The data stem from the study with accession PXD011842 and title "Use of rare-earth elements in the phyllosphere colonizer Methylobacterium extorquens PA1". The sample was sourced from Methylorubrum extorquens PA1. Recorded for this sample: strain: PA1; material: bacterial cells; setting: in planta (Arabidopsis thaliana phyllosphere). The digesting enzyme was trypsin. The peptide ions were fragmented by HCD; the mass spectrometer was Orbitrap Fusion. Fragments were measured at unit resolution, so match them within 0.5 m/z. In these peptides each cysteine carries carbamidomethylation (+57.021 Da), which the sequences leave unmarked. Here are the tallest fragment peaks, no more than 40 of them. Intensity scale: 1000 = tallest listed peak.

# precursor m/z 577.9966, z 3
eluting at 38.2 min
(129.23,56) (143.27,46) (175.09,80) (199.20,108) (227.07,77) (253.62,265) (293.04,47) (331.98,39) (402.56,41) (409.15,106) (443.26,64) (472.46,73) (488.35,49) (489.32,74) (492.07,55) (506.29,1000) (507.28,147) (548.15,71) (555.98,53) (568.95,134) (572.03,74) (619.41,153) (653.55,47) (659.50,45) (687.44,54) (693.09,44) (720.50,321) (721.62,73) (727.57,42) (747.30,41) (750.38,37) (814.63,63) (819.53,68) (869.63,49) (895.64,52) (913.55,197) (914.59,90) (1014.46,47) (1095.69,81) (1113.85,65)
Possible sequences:
  ILAEKGDSVVTLPPHR: 99%
Monoisotopic mass: 1730.9679 Da
Precursor mass error: +0.0 ppm
Neutral mass: 1730.968 Da
Order not shown by the fragments: A3-D7, P14-H15
Labelled peaks: 175.09 (y1); 199.20 (a2); 227.07 (b2); 253.62 (y4^2+); 409.15 (y3); 488.35 (y4-H2O); 489.32 (y4-NH3); 506.29 (y4); 507.28 (y4 iso1); 619.41 (y5); 720.50 (y6); 721.62 (y6 iso1); 727.57 (b7); 814.63 (b8); 819.53 (y7); 913.55 (b9); 914.59 (b9 iso1); 1095.69 (b11-H2O); 1113.85 (b11)